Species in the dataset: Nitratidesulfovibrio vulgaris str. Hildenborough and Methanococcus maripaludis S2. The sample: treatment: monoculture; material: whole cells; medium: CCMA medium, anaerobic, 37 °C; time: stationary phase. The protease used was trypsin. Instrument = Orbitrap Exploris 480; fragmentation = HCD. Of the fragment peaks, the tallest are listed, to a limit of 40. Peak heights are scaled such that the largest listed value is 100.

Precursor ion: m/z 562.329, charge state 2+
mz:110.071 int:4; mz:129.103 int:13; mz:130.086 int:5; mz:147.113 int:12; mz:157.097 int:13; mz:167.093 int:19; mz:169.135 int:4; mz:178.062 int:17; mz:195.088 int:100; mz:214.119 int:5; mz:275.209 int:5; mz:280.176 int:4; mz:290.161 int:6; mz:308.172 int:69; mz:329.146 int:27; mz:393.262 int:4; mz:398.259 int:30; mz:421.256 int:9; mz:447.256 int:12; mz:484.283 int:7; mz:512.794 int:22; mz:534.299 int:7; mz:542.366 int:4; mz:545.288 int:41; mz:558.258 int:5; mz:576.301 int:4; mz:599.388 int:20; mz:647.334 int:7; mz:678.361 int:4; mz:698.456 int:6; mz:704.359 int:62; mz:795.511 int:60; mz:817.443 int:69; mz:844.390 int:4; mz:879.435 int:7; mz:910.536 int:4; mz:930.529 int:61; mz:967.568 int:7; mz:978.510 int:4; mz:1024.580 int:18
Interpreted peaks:
mz,ion
129.103,a2
130.086,y1-NH3
147.113,y1
157.097,b2
214.119,b3
275.209,y2
329.146,b4
398.259,y8(2+)
447.256,y9-NH3(2+)
484.283,y10(2+)
512.794,y11(2+)
542.366,y5
599.388,y6
698.456,y7
795.511,y8
910.536,y9
1024.580,y11
What it could be:
1. VGGDPVGGPIKK | 0.99
Mods: none
Elemental formula: C50H86N14O15
Calculated mass: 1122.6397 Da
Explained intensity: 34%
Bond coverage: 9 of 11
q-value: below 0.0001
Observed mass: 1122.643 Da
Order taken from the database: G8-I10
Probably mixed in: GHLIGAESNVK/2 at m/z 562.81, with b2 195.088, b3 308.172, b4 421.256, y5 576.301, y6 647.334, b7 678.361, y7 704.359, y8 817.443, b9 879.435, y9 930.529